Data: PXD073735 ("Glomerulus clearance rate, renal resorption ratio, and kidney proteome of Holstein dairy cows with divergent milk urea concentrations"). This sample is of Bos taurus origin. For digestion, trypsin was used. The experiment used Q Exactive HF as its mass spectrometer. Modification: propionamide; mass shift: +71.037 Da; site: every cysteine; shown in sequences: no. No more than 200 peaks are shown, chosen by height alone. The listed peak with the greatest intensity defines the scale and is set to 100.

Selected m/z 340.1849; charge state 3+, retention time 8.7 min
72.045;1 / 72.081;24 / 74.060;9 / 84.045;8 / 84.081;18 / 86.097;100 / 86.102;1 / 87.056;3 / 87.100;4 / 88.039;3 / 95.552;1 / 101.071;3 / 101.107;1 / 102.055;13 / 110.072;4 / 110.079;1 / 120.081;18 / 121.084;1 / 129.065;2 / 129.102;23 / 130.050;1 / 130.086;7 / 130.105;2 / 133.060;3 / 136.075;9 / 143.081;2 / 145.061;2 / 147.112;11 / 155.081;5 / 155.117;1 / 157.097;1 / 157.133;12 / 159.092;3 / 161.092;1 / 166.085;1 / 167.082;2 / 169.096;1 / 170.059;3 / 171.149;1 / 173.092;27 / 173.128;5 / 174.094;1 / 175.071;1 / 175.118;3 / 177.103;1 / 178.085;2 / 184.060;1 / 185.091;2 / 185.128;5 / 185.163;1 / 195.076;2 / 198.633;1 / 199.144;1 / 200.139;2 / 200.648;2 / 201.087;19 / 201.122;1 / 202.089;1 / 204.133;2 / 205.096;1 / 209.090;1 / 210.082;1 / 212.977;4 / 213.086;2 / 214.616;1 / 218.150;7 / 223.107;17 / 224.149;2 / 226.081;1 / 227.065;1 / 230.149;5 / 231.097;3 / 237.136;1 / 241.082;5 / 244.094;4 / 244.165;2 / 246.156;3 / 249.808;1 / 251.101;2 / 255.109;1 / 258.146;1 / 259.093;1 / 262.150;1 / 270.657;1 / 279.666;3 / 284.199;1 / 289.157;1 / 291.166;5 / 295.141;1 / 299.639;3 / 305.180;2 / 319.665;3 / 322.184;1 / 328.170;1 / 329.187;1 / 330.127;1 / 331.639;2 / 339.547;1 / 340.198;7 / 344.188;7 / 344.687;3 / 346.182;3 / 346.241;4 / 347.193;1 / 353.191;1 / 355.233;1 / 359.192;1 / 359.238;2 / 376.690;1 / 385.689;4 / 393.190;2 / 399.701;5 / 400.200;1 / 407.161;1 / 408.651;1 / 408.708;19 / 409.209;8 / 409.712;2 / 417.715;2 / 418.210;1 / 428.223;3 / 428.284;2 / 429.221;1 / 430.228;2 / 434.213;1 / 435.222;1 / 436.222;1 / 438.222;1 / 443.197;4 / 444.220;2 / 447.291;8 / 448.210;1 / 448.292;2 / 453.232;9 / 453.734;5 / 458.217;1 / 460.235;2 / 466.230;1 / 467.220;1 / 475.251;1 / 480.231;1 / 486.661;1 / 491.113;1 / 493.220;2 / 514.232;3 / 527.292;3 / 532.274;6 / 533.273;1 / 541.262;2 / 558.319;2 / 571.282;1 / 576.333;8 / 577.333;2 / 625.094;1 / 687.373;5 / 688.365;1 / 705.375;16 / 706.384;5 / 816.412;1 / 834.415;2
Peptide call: LAEEETKAK
Certainty: secure
Modifications: none | Formula: C43H75N11O17 | Monoisotopic mass: 1017.5342 Da | Explained intensity: 60% | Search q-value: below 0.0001 | Protein match: Peptidyl-prolyl cis-trans isomerase FKBP4 (FKBP4, Q9TRY0) | Position in protein: 418-426
Peak annotations: 74.060 (y1^2), 84.045 (immonium E-H2O), 84.081 (immonium K-NH3), 86.097 (immonium L/I), 87.100 (immonium L/I isotope), 101.107 (immonium K), 102.055 (immonium E), 129.102 (y1-H2O), 130.086 (y1-NH3), 130.105 (y1-H2O isotope), 147.112 (y1), 157.133 (a2), 173.092 (int(AE-CO)), 174.094 (int(AE-CO) isotope), 185.128 (b2), 200.139 (y2-H2O), 201.087 (int(AE)), 201.122 (y2-NH3), 202.089 (int(AE) isotope), 213.086 (int(ET-H2O)), 218.150 (y2), 224.149 (y4^2), 230.149 (int(TK)), 231.097 (int(ET)), 241.082 (int(EE-H2O)), 259.093 (int(EE)), 279.666 (y5-H2O^2), 330.127 (int(AEE)), 344.188 (y6-H2O^2), 344.687 (y6-H2O^2 isotope), 346.241 (y3), 353.191 (y6^2), 359.192 (int(ETK)), 408.708 (y7-H2O^2), 409.209 (y7-H2O^2 isotope), 409.712 (y7-H2O^2 2nd isotope), 417.715 (y7^2), 430.228 (int(ETKA)), 447.291 (y4), 448.292 (y4 isotope), 453.232 (y8^2), 453.734 (y8^2 isotope), 558.319 (y5-H2O), 576.333 (y5), 577.333 (y5 isotope), 705.375 (y6), 706.384 (y6 isotope), 816.412 (y7-H2O), 834.415 (y7)
Probable co-eluting peptide: RGNDAIM(+15.99)AR [z=3] - 175.118 (y1), 246.156 (y2), 328.170 (b3), 393.190 (y3), 443.197 (b4), 514.232 (b5)